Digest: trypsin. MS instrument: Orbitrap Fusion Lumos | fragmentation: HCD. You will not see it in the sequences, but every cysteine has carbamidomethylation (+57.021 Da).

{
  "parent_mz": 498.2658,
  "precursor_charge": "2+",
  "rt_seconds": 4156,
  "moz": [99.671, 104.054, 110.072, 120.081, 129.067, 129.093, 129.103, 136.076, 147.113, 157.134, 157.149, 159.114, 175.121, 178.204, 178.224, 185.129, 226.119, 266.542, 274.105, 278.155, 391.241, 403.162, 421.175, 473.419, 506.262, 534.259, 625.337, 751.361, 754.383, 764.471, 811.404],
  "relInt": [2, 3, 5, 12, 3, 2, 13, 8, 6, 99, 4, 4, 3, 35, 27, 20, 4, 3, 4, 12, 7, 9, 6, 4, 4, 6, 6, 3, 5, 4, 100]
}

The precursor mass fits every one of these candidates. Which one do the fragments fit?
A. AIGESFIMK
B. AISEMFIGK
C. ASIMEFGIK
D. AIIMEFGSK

A.

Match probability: 0.99
Marked peaks: 147.113 = y1; 278.155 = y2; 391.241 = y3; 625.337 = y5; 754.383 = y6; 811.404 = y7; 185.129 = b2; 129.103 = y1-H2O; 157.134 = a2; 274.105 = internal-GES; 421.175 = internal-GESF; 104.054 = imm. M; 120.081 = imm. F